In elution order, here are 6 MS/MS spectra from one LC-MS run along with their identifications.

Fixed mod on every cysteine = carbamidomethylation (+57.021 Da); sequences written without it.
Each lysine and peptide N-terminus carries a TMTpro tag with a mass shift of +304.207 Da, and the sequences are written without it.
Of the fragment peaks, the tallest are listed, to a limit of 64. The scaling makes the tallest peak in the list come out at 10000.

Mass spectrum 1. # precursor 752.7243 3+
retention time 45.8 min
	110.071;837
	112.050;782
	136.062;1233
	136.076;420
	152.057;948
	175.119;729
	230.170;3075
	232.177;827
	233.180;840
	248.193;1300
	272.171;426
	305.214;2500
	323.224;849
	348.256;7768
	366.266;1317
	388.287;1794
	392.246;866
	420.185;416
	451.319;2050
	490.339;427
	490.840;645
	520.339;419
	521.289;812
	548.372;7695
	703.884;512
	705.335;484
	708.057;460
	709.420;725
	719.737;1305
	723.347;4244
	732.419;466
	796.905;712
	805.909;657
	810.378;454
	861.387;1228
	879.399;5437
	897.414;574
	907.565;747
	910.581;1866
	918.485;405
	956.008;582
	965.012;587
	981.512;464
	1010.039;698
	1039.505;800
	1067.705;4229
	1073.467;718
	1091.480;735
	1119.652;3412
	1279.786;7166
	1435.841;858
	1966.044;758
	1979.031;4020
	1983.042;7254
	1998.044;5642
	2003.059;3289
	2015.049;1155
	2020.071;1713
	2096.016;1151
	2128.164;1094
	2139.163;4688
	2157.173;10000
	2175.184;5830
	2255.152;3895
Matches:
* SESDSS(+79.97)PDSKPK - firm, 99%
Ions assigned:
mz,ion
548.372,y2
1279.786,y6
879.399,b6-H3PO4
723.347,b4
1067.705,y4
305.214,whole tag
451.319,y1
392.246,b1
1435.841,y8-H3PO4
521.289,b2
1091.480,b8-H3PO4
805.909,b10-H3PO4^2+
490.840,y3^2+
705.335,b4-H2O
732.419,int(PDSK)
810.378,b5

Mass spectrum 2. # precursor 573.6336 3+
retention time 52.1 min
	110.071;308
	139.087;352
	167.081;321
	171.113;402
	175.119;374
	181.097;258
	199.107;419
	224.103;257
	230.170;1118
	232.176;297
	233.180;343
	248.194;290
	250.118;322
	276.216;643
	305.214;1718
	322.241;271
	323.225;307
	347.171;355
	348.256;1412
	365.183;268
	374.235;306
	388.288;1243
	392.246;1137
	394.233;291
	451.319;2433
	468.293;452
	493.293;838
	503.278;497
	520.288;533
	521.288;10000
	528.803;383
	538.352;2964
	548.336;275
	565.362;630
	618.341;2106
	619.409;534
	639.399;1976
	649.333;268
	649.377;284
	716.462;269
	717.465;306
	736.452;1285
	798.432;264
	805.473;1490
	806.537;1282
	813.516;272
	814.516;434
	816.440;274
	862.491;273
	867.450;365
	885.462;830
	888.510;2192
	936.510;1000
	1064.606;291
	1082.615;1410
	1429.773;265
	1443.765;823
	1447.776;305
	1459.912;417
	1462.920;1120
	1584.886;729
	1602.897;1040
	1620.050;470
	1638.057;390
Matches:
* SEPPTS(+79.97)PTSK - firm, 99%
Ions assigned:
mz,ion
521.288,b2
538.352,y2
451.319,y1
618.341,b3
639.399,y3
305.214,whole tag
805.473,y5-H3PO4
736.452,y4
392.246,b1
493.293,a2
885.462,b6-H3PO4
503.278,b2-H2O
199.107,int(PT)
171.113,int(PT-CO)
816.440,b5
798.432,b5-H2O
181.097,int(PT-H2O)

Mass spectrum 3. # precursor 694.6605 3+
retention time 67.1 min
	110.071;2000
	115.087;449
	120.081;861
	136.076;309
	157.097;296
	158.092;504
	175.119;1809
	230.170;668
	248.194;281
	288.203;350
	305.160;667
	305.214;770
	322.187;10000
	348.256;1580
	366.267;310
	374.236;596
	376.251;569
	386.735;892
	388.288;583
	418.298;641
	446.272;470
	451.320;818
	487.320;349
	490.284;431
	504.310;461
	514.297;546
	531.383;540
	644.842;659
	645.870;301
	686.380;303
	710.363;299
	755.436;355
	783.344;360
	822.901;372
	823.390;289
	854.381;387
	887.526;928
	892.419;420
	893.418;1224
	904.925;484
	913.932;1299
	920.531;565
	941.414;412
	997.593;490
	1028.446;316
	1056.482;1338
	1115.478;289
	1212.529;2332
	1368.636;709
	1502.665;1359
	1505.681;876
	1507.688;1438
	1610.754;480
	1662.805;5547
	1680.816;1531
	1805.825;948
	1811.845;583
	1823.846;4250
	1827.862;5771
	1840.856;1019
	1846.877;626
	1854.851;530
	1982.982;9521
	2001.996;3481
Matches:
* S(+79.97)LERPSSSASMAGDFR - firm, 99%
Ions assigned:
mz,ion
322.187,y2
1662.805,b14-H3PO4
1212.529,y12
175.119,y1
386.735,b4-H3PO4^2+
120.081,imm F
305.214,whole tag
1368.636,y13
305.160,y2-NH3
644.842,b10-H3PO4^2+
158.092,y1-NH3
1610.754,y15
941.414,y9
854.381,y8
783.344,y7
487.320,b2-H3PO4
1028.446,y10
710.363,b11-H3PO4^2+
1115.478,y11

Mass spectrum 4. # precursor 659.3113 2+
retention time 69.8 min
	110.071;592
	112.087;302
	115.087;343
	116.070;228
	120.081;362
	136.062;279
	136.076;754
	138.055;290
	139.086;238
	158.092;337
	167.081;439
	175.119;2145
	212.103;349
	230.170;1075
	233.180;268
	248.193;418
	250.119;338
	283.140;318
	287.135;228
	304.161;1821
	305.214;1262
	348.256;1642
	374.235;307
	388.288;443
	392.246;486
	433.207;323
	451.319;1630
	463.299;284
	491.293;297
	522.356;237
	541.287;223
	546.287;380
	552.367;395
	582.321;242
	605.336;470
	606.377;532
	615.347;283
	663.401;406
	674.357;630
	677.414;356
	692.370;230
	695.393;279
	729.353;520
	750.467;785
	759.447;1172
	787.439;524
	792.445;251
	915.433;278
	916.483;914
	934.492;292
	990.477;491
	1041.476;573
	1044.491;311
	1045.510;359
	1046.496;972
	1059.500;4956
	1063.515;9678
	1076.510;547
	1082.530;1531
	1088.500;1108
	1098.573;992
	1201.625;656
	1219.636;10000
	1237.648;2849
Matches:
* WNS(+79.97)IEER - good, 90%
Ions assigned:
mz,ion
175.119,y1
304.161,y2
305.214,whole tag
916.483,b5-H3PO4
674.357,b3-H3PO4
787.439,b4-H3PO4
729.353,y6-H3PO4
605.336,b2
546.287,y4
158.092,y1-NH3
433.207,y3
112.087,imm R-NH3
491.293,b1
463.299,a1
287.135,y2-NH3

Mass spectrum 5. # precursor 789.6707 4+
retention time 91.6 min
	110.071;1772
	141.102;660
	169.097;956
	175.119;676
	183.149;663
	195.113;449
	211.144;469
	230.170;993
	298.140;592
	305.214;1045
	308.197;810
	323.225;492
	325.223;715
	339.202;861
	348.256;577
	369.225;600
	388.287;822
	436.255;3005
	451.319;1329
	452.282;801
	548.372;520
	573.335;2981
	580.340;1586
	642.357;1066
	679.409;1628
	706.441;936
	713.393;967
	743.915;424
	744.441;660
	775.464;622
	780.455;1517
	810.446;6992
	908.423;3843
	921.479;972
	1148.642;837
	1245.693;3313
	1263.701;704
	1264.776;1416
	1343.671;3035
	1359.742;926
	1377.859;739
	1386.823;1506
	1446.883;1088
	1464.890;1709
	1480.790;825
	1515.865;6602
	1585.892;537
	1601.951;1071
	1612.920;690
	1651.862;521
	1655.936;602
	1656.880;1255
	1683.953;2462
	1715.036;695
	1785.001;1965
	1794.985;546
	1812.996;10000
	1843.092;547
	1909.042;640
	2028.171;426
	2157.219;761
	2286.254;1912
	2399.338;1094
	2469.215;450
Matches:
* FQVTSSKEPAEPPLQPAS(+79.97)PTLSR - firm, 99%
Ions assigned:
mz,ion
1812.996,b11
810.446,y8-H3PO4
1515.865,b8
908.423,y8
1245.693,y12-H3PO4
1343.671,y12
436.255,int(PPLQ)
573.335,y5
1683.953,b10
1785.001,a11
679.409,b3
580.340,b2
780.455,b4
1386.823,b7
642.357,y6-H3PO4
305.214,whole tag
713.393,y7-H3PO4
169.097,int(PA)
339.202,int(PLQ)
1148.642,y11-H3PO4
308.197,int(PPL)
452.282,b1
1612.920,b9
175.119,y1
183.149,int(PL-CO)
141.102,int(PA-CO)
298.140,int(EPA)
1794.985,b11-H2O
211.144,int(PL)
195.113,int(PP)

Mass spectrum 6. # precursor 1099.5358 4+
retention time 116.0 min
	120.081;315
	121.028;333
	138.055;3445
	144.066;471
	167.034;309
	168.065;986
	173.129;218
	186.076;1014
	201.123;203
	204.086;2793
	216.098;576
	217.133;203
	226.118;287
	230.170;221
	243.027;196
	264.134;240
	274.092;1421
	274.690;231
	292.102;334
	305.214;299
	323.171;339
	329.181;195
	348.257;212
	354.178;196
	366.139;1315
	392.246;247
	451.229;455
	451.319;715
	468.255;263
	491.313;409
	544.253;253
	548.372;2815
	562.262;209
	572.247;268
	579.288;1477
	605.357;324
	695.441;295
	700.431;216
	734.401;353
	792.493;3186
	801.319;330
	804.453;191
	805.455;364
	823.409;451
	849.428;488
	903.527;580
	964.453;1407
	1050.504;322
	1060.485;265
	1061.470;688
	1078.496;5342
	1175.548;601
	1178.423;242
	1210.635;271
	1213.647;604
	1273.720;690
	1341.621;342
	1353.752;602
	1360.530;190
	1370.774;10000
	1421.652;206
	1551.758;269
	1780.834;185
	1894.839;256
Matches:
* SVNEDDNPPS(+79.97)PIGGDMMDSLISQLQPPQQQPFPK - good, 95%
Ions assigned:
mz,ion
1370.774,y9
1078.496,b7
792.493,y4
548.372,y2
579.288,int(PPQQQ)
964.453,b6
451.319,y1
1273.720,y8
1061.470,b7-NH3
1353.752,y9-NH3
1175.548,b8
903.527,y5-NH3
216.098,int(SQ)
849.428,b5
451.229,int(QPPQ)
491.313,b2
734.401,b4
1341.621,b10-H3PO4
323.171,int(QPP)
605.357,b3
1050.504,a7
120.081,imm F
305.214,whole tag
695.441,y3
226.118,int(QP)
1551.758,b12-H3PO4
572.247,int(PPS(+79.97)PI)
1060.485,b7-H2O
392.246,b1
274.690,y2^2+
173.129,int(SL-CO)
201.123,int(SL)
354.178,int(PQQ)
329.181,int(ISQ)
1780.834,b15-H3PO4

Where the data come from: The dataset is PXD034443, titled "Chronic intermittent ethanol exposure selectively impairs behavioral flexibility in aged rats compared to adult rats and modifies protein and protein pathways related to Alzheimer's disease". The origin of the sample is Rattus norvegicus. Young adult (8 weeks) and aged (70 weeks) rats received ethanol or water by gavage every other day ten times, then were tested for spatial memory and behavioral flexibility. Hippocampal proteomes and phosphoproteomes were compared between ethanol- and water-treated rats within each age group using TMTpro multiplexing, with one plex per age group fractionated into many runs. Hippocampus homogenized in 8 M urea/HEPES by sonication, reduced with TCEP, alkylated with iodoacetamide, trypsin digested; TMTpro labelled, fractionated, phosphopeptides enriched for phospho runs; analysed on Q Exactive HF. Recorded for this sample: material: hippocampus; time: aged (70 weeks old at start); extract: phosphopeptide enrichment; tmt mix: ethanol gavage and water gavage rats; fraction: 5. Digestion protease: trypsin. The instrument used was Q Exactive HF.